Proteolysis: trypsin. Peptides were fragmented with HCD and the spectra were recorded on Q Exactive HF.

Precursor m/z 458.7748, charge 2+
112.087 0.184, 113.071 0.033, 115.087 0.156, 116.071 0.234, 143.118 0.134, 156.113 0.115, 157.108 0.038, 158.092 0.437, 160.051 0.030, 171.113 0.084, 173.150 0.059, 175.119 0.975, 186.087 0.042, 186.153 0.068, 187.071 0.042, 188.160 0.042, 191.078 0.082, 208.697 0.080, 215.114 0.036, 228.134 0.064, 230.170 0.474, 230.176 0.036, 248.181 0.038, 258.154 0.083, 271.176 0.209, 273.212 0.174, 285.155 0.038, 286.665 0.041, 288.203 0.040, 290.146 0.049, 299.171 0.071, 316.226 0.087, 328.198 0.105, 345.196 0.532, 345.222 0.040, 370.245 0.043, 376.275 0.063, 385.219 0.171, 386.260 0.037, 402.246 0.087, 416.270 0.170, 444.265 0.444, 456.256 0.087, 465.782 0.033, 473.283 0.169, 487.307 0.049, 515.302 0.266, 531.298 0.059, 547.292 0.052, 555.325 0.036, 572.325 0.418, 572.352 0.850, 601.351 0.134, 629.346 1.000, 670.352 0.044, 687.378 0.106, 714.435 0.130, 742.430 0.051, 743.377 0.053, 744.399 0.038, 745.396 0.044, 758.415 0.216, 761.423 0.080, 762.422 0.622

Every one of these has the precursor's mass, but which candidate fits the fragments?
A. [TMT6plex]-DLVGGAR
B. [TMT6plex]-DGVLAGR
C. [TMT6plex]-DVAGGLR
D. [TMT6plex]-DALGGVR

Candidate C.

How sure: 99%
Labelled peaks: imm R-NH3 = 112.087; int VA-CO = 143.118; y1-H2O = 157.108; y1-NH3 = 158.092; int VA = 171.113; y1 = 175.119; int AGG = 186.087; int VAG = 228.134; tag ion = 230.170; y2-NH3 = 271.176; int VAGG = 285.155; y2 = 288.203; int AGGL = 299.171; y3-NH3 = 328.198; b1 = 345.196; y3 = 345.222; y4-NH3 = 385.219; y4 = 402.246; a2 = 416.270; b2 = 444.265; y5-NH3 = 456.256; y5 = 473.283; a3 = 487.307; b3 = 515.302; y6-NH3 = 555.325; b4 = 572.325; y6 = 572.352; a5 = 601.351; b5 = 629.346; a6 = 714.435; b6 = 742.430